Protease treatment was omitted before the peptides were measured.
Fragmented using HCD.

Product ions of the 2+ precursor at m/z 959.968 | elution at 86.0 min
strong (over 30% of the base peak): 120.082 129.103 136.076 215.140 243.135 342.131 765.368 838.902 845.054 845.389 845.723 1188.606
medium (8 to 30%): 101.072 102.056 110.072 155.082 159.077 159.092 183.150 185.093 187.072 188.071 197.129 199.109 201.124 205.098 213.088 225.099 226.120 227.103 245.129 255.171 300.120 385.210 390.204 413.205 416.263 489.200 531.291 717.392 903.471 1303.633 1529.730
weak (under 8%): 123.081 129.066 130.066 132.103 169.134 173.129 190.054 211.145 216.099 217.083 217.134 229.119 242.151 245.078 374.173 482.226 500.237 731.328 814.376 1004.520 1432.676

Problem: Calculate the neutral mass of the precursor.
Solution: Neutral mass = 2 × (m/z − 1.00728) = 1917.921 Da.

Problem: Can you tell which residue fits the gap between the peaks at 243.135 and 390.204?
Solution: A residue mass of 147.068, that of phenylalanine (F), matches the observed gap of 147.069.

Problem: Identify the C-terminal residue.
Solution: Leucine or isoleucine (L/I).

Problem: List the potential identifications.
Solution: LEFPEDPSTWSVDRQL
Estimated confidence: confident, 99%

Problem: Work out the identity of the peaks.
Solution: y1 = 132.10, y3 = 416.26, y4 = 531.29, y6 = 717.39, y7 = 903.47, y8 = 1004.52, y10 = 1188.61, y11 = 1303.63, y12 = 1432.68, y13 = 1529.73, y13++ = 765.37, y14++ = 838.90, b2 = 243.14, b3 = 390.20, b6 = 731.33, y2-H2O = 242.15, a2 = 215.14, internal PS = 185.09, internal PE-CO = 199.11, internal DP = 213.09, internal ED-CO = 217.08, internal FP-CO = 217.13, internal PE = 227.10, internal ED = 245.08, internal FP = 245.13, internal DPS = 300.12, internal PED = 342.13, internal EFP = 374.17, internal FPED = 489.20, imm(Q) = 101.07, imm(E) = 102.06, imm(F) = 120.08, imm(W) = 159.09

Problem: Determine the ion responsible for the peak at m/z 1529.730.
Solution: Peak at m/z 1529.730, assigned y13: the last 13 residues (PEDPSTWSVDRQL), charge 1+.

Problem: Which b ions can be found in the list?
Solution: b2, b3 and b6.

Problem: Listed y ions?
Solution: y1, y3, y4, y6, y7, y8, y10, y11, y12, y13 and y14.